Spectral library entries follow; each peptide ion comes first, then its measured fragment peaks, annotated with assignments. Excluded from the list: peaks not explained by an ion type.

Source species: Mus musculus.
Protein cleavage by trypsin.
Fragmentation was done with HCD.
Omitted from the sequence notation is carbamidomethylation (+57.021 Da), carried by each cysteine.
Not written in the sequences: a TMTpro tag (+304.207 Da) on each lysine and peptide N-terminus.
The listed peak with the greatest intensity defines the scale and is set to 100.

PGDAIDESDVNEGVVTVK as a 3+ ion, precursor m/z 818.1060
(226.082 9) "NE-H2O internal"
(244.093 26) "NE internal"
(245.077 20) "DE internal"
(283.103 6) "NEG-H2O internal"
(301.114 19) "NEG internal"
(305.214 7) "tag ion"
(400.182 7) "VNEG internal"
(447.136 9) "DESD internal"
(451.320 100) "y1"
(550.388 50) "y2"
(574.315 30) "b3"
(645.352 46) "b4"
(651.435 90) "y3"
(750.504 92) "y4"
(758.436 81) "b5"
(849.573 6) "y5"
(873.463 38) "b6"
(906.594 22) "y6"
(1002.506 29) "b7"
(1089.538 11) "b8"
(1149.678 6) "y8"
(1186.553 8) "b9-H2O"
(1204.564 61) "b9"
(1303.635 44) "b10"
(1417.677 8) "b11"
(1546.725 5) "b12"
(1603.744 7) "b13"
Match confidence: firm, 99%

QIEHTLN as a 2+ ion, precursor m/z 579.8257
(187.144 16) "TL-CO internal"
(215.139 12) "TL internal"
(221.103 7) "HT-H2O internal"
(239.114 10) "HT internal"
(246.145 5) "y2"
(267.109 5) "EH internal"
(406.733 83) "b4 2+"
(433.273 18) "b1"
(448.251 97) "b5-H2O 2+"
(457.257 100) "b5 2+"
(466.241 6) "y4-H2O"
(484.251 9) "y4"
(504.793 32) "b6-H2O 2+"
(513.799 19) "b6 2+"
(546.357 20) "b2"
(570.820 42) "parent-H2O 2+"
(571.312 26) "parent-NH3 2+"
(647.404 6) "a3"
(675.399 92) "b3"
(784.463 7) "a4"
(812.458 23) "b4"
(913.505 5) "b5"
Match confidence: good, 95%

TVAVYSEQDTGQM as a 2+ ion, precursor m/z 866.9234
(136.076 23) "imm(Y)"
(150.058 5) "y1"
(159.076 5) "TG internal"
(186.087 15) "GQ internal"
(189.087 7) "SE-CO internal"
(199.071 6) "SE-H2O internal"
(217.082 16) "SE internal"
(244.093 8) "QD internal"
(260.106 16) "y2-H2O"
(261.090 17) "y2-NH3"
(278.117 5) "y2"
(287.135 6) "TGQ internal"
(318.112 8) "y3-NH3"
(327.130 5) "SEQ-H2O internal"
(345.140 6) "SEQ internal"
(402.162 4) "QDTG internal"
(406.262 15) "b1"
(460.168 5) "SEQD internal"
(505.331 20) "b2"
(576.368 63) "b3"
(647.441 9) "a4"
(675.436 100) "b4"
(810.504 6) "a5"
(838.499 59) "b5"
(907.521 10) "b6-H2O"
(925.531 23) "b6"
(1036.563 11) "b7-H2O"
(1054.574 24) "b7"
(1182.632 14) "b8"
(1297.661 20) "b9"
(1398.711 5) "b10"
Match confidence: firm, 99%